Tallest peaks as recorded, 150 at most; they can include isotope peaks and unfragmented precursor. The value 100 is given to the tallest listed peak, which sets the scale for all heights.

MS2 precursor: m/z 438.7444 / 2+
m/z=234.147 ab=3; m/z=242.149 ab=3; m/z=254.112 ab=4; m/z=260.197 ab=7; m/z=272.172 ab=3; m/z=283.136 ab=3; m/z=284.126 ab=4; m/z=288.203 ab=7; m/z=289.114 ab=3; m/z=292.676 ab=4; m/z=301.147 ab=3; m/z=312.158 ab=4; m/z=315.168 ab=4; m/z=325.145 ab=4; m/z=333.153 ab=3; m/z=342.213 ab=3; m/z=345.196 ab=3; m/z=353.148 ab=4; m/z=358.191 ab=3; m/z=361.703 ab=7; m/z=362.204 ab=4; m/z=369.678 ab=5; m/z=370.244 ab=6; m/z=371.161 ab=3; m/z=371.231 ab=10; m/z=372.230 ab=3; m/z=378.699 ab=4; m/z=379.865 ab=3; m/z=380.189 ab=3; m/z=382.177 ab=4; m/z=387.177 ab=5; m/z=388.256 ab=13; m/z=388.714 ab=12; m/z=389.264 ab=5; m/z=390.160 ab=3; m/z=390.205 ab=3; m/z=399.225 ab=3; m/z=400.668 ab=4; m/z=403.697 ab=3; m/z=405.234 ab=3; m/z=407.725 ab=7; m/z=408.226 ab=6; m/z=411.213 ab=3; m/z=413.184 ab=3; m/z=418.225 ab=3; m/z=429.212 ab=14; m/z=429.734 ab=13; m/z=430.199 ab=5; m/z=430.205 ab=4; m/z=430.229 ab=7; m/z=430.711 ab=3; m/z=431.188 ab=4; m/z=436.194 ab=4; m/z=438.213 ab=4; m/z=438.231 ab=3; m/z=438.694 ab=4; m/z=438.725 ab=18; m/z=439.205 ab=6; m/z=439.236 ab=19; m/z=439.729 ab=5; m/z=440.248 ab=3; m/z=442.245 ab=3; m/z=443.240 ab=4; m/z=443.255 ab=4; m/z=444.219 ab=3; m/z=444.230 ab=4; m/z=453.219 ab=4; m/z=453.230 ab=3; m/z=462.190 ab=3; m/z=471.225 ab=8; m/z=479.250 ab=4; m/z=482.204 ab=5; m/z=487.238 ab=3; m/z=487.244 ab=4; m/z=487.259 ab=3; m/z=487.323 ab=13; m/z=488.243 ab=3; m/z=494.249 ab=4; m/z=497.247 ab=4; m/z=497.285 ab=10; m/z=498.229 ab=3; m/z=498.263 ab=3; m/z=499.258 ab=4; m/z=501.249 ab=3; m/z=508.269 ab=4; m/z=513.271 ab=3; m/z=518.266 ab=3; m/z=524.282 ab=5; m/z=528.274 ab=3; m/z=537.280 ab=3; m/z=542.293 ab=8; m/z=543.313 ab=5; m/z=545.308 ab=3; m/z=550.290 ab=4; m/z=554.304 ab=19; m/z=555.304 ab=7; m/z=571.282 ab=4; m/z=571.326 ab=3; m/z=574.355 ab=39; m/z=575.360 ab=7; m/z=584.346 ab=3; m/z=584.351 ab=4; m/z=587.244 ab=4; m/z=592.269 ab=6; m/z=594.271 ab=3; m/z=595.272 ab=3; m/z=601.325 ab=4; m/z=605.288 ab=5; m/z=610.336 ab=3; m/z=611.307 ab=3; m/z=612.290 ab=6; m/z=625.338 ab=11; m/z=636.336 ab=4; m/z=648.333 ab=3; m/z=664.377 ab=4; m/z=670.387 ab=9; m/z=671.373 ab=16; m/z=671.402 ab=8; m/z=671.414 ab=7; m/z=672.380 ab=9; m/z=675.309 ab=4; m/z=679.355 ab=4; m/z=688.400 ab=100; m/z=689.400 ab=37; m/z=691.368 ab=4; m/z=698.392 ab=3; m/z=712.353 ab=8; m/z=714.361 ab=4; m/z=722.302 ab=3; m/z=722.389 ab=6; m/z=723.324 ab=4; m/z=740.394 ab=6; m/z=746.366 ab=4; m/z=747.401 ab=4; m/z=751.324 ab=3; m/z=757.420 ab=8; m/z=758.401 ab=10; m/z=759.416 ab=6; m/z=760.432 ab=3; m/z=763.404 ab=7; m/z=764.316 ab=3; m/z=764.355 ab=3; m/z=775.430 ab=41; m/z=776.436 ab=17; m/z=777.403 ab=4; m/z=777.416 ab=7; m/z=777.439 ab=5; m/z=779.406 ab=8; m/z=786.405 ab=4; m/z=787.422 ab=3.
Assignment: TSNSVQIK 0.99
Chemical formula: C36H65N11O14 | Monoisotopic mass: 875.4712 Da | Matched intensity: 43% | Cleavages seen: 6 of 7 | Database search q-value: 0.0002 | Measured neutral mass: 875.474 Da | Residues whose order the peaks leave open: I7-K8
Matched peaks: 242.149: internal QI | 260.197: y2 | 289.114: internal SNS | 315.168: internal SVQ | 370.244: y3-H2O | 371.231: y3-NH3 | 388.256: y3 | 389.264: y3 isotope | 390.160: b4 | 429.212: internal NSVQ | 429.734: precursor-H2O++ | 430.229: precursor-NH3++ | 471.225: b5-H2O | 487.323: y4 | 574.355: y5 | 575.360: y5 isotope | 670.387: y6-H2O | 671.373: y6-NH3 | 672.380: y6-NH3 isotope | 688.400: y6 | 689.400: y6 isotope | 712.353: b7-H2O | 757.420: y7-H2O | 758.401: y7-NH3 | 775.430: y7 | 776.436: y7 isotope | 777.439: y7 2nd isotope

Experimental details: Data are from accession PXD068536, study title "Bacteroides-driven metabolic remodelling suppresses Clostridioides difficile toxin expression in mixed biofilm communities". The specimen is from Phocaeicola dorei CL02T00C15. The study asks how Bacteroides species change Clostridioides difficile toxin expression in mixed biofilms. Proteomics compares Phocaeicola (Bacteroides) dorei biofilms grown alone with biofilms co-cultured with C. difficile, three biological replicates each. Enzyme used for proteolysis: trypsin. Run on timsTOF Pro.